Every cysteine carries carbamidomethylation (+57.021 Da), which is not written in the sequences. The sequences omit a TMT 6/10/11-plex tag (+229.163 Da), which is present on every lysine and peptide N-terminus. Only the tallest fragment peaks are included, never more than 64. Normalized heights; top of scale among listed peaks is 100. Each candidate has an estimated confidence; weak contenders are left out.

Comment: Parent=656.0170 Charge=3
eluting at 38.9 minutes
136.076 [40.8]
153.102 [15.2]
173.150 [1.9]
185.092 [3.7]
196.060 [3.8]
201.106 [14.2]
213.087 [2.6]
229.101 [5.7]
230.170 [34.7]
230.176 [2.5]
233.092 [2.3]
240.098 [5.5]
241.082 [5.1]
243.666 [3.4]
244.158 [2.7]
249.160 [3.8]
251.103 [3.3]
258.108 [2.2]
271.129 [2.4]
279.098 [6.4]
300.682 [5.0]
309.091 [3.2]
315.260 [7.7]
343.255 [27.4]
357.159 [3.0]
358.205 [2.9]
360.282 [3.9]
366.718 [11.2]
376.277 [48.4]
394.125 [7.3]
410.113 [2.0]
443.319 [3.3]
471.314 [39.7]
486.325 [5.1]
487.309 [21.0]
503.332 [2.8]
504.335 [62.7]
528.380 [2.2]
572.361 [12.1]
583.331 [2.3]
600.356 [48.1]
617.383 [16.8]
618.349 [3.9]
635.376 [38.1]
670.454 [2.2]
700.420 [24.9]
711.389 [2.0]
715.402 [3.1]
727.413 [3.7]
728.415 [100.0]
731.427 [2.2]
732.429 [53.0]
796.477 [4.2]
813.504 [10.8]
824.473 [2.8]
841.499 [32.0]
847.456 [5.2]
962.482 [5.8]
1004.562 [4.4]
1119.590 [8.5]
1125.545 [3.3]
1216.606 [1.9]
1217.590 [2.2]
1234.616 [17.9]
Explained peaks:
Y immonium: 136.076
internal DP-CO: 185.092
internal PM-CO: 201.106
internal DP: 213.087
internal PM: 229.101
cleaved tag: 230.170
internal QE-H2O: 240.098
y2-NH3^2+: 244.158
internal YD-CO: 251.103
internal QE: 258.108
internal YD: 279.098
a1: 315.260
b1: 343.255
internal PMQ: 357.159
y4-NH3^2+: 358.205
y4^2+: 366.718
y1: 376.277
internal YDD: 394.125
a2: 443.319
b2: 471.314
y2-H2O: 486.325
y2-NH3: 487.309
y2: 504.335
a3: 572.361
b3-NH3: 583.331
b3: 600.356
y3-NH3: 618.349
y3: 635.376
a4: 700.420
b4-NH3: 711.389
y4-NH3: 715.402
b4: 728.415
y4: 732.429
a5: 813.504
b5-NH3: 824.473
b5: 841.499
y5: 847.456
y6: 962.482
b6: 1004.562
b7: 1119.590
y7: 1125.545
b8-H2O: 1216.606
b8-NH3: 1217.590
b8: 1234.616
Best hit: LQEQIYDDPMQK [99%]
PTMs: only the fixed ones; Molecular formula: C81[13C]8H142N18[15N]2O27S; Monoisotopic mass: 1965.0283 Da; Cleavages seen: 11 of 11; Protein: Protein piccolo (Pclo, Q9JKS6); Neutral mass: 1965.029 Da; Order not fixed by the main ion series: none

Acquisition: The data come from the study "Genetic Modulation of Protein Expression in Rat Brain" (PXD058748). Sample source (organism): Rattus norvegicus. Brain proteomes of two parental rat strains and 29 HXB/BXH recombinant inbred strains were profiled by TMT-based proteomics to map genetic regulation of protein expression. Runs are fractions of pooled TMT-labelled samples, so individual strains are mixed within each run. Recorded for this sample: material: whole brain. The enzyme used for digestion was trypsin. Peptides were fragmented with HCD and the spectra were recorded on Orbitrap Fusion.